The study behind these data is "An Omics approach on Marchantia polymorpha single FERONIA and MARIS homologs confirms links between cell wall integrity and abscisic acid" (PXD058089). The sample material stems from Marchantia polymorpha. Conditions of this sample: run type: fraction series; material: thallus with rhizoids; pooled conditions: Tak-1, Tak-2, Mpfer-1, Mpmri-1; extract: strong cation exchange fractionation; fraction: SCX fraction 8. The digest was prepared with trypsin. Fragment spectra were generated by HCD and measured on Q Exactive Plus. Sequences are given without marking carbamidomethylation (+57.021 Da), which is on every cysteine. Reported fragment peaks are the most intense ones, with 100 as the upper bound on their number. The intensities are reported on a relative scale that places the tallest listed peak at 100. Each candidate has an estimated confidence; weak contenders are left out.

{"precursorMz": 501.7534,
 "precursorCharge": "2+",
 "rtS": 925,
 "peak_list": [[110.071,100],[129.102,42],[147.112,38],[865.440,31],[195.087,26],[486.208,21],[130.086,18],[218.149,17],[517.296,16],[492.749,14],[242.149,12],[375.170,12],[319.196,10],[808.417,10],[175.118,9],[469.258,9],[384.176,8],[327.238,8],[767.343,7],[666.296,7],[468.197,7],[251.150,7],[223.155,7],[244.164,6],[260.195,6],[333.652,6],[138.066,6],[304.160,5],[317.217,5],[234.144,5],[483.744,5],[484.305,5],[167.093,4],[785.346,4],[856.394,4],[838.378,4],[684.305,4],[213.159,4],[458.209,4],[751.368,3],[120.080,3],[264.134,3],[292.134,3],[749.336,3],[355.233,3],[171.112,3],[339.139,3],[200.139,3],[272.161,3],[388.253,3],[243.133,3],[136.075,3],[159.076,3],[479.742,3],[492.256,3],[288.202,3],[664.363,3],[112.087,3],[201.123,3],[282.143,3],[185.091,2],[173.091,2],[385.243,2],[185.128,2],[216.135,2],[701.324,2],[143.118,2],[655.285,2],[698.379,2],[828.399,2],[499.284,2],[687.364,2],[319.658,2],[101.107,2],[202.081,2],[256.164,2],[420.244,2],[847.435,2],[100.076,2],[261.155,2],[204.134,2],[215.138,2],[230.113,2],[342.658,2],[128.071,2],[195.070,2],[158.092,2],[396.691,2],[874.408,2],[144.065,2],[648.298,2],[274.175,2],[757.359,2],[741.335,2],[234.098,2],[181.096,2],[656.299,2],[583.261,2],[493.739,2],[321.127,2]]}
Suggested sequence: HGGSFPTTAK [99%]
PTMs: none
Calculated monoisotopic mass: 1001.4930 Da
Explained intensity: 67%
Species: Marchantia polymorpha
Precursor neutral mass: 1001.492 Da
Labelled peaks: 101.107 is K immonium | 110.071 is H immonium | 120.080 is F immonium | 129.102 is y1-H2O | 130.086 is y1-NH3 | 147.112 is y1 | 167.093 is a2 | 173.091 is internal-TA | 195.087 is b2 | 200.139 is y2-H2O | 201.123 is y2-NH3 | 202.081 is internal-GGS | 218.149 is y2 | 234.098 is b3-H2O | 292.134 is b6 2+ | 319.196 is y3 | 321.127 is b4-H2O | 333.652 is b7-H2O 2+ | 339.139 is b4 | 342.658 is b7 2+ | 384.176 is b8-H2O 2+ | 420.244 is y4 | 458.209 is a5 | 468.197 is b5-H2O | 486.208 is b5 | 492.749 is p-H2O 2+ | 499.284 is y5-H2O | 517.296 is y5 | 583.261 is b6 | 664.363 is y6 | 666.296 is b7-H2O | 684.305 is b7 | 767.343 is b8-H2O | 808.417 is y8 | 828.399 is a9 | 838.378 is b9-H2O | 847.435 is y9-H2O | 856.394 is b9 | 865.440 is y9